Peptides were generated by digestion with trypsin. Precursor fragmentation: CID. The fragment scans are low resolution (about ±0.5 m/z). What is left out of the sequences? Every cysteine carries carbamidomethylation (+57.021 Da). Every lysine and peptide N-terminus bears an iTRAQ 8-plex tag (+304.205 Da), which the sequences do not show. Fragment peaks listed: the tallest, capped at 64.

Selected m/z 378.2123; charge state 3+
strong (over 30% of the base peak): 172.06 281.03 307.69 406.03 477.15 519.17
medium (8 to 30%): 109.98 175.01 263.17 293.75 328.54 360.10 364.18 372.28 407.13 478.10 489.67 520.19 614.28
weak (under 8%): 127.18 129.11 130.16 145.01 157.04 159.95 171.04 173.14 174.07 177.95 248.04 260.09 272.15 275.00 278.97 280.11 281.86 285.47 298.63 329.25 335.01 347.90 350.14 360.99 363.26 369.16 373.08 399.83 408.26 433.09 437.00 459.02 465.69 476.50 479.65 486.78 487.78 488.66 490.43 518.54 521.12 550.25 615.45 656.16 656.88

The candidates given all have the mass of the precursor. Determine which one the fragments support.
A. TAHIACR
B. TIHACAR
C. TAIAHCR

Result: A, TAHIACR.

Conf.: confident, 98%
Peak assignments:
- 307.69: b(3)++
- 406.03: y(3)
- 519.17: y(4)
- 477.15: b(2)
- 364.18: y(6)++ or b(4)++
- 328.54: y(5)++
- 407.13: y(3) M+1
- 175.01: y(1)
- 614.28: b(3)
- 372.28: precursor-H2O+++
- 520.19: y(4) M+1
- 109.98: imm. H
- 478.10: b(2) M+1
- 615.45: b(3) M+1
- 335.01: y(2)
- 399.83: b(5)++
- 260.09: y(4)++
- 479.65: b(6)++